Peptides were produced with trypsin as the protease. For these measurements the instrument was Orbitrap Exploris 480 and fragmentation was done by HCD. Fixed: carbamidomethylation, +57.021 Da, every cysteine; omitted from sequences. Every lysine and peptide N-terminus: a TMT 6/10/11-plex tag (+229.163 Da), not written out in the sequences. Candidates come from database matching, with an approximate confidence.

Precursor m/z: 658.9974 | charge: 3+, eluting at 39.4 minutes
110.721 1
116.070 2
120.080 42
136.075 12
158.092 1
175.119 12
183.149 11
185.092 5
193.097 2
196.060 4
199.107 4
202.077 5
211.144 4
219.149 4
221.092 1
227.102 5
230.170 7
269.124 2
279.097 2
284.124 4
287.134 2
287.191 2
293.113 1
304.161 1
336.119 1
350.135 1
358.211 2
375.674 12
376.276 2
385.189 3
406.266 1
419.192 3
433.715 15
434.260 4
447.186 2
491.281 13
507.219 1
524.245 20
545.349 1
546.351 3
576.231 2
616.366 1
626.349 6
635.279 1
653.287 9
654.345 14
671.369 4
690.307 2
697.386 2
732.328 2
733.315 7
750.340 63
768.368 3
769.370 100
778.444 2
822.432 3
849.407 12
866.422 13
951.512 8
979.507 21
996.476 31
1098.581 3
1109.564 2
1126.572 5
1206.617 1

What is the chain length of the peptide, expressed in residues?
The peptide has 15 residues.

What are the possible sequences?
{"GFGYDPIFVPEGYER": "99%"}

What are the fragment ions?
Imm-F 120.080, Imm-Y 136.075, y1-NH3 158.092, y1 175.119, PI-CO internal 183.149, GY-CO internal 193.097, PE-CO internal 199.107, PI internal 211.144, GY internal 221.092, PE internal 227.102, whole tag 230.170, YD internal 279.097, PEG internal 284.124, y2-NH3 287.134, b1 287.191, YE internal 293.113, y2 304.161, GYD internal 336.119, EGY internal 350.135, PIF internal 358.211, y6++ 375.674, a2 406.266, b2 434.260, PEGY internal 447.186, b3 491.281, y4-NH3 507.219, y4 524.245, PEGYE internal 576.231, a4 626.349, y5-H2O 635.279, y5 653.287, b4 654.345, y6-H2O 732.328, y6-NH3 733.315, y6 750.340, b5 769.370, y7 849.407, b6 866.422, a7 951.512, b7 979.507, y8 996.476, a8 1098.581, y9 1109.564, b8 1126.572, y10 1206.617

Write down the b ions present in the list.
b1, b2, b3, b4, b5, b6, b7 and b8.

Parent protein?
dITP/XTP pyrophosphatase (rdgB, A0A411DTY2, Chryseobacterium indologenes), residues 148 to 162.